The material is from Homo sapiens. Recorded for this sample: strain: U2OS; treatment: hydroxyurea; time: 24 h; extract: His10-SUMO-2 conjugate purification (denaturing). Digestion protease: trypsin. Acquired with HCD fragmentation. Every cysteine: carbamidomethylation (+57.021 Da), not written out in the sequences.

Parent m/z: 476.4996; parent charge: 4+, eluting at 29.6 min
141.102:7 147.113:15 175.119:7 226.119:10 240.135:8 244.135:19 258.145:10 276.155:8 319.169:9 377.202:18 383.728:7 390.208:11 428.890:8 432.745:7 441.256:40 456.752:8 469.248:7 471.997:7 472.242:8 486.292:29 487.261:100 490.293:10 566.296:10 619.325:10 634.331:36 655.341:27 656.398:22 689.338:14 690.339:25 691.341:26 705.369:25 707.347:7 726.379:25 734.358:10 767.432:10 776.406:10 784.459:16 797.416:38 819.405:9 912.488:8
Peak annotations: y1 = 147.113, y2 = 276.155, y3 = 377.202, y4 = 490.293, y5 = 619.325, y6 = 734.358, b7 = 912.488, b7^2 = 456.752, b10^3 = 428.890, b11^2 = 707.347, y2-H2O = 258.145, prec-H2O^4 = 471.997, prec-NH3^4 = 472.242
Peptide: [+43.0058]-RKIEQVDKEDEITEK - 0.99
Theoretical neutral mass: 1901.9694 Da | Precursor error: -0.1 ppm | Matched intensity: 19% | Bond coverage: 7 of 14 | Protein match: Nucleolar protein 58 (NOP58, Q9Y2X3) | Protein positions: 443-457